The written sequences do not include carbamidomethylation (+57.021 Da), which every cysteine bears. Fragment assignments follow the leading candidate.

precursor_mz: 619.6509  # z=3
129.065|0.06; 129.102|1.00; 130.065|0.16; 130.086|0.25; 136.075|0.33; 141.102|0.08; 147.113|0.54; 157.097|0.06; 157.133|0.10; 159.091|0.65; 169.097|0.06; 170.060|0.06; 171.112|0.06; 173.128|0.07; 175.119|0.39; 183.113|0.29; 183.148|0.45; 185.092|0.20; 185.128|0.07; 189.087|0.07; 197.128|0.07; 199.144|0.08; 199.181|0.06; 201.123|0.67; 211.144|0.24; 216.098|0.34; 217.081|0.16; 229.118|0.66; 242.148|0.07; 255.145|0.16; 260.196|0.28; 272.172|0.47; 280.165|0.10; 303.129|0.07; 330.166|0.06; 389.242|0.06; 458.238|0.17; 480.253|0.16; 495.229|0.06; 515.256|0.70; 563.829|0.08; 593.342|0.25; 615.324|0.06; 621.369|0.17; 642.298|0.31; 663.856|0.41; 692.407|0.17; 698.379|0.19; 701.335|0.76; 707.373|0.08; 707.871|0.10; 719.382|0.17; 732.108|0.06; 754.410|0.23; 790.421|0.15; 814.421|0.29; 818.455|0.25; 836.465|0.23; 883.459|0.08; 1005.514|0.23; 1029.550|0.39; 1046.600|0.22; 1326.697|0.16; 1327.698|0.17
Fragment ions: {"147.113": "y1", "260.196": "y2", "389.242": "y3", "754.410": "y6", "615.324": "y10²⁺", "1326.697": "y11", "663.856": "y11²⁺", "707.373": "y12²⁺", "229.118": "b2", "330.166": "b3", "129.102": "y1-H2O", "130.086": "y1-NH3", "201.123": "a2", "303.129": "internal TNS", "707.871": "y12²⁺ isotope", "1327.698": "y11 isotope"}
Peptide call: LDTNSPSIFQHLDELK, 99%
PTMs: none
Chemical formula: C82H129N21O28
Calculated mass: 1855.9316 Da
Mass error: -0.4 ppm
Share of listed intensity explained: 32%
Bonds covered: 9 of 15
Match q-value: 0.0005
Neutral mass: 1855.931 Da
Residues whose order the peaks leave open: L1-D2, S7-Q10, H11-D13

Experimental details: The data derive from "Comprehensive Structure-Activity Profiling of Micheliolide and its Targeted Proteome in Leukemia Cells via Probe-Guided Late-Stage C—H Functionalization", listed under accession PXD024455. The sample was sourced from Homo sapiens. Sample details: strain: M9-ENL1; material: cell lysate; extract: neutravidin pull-down with biotinylated micheliolide probe. Enzyme used for proteolysis: trypsin. Instrument: Q Exactive Plus; fragmentation: HCD.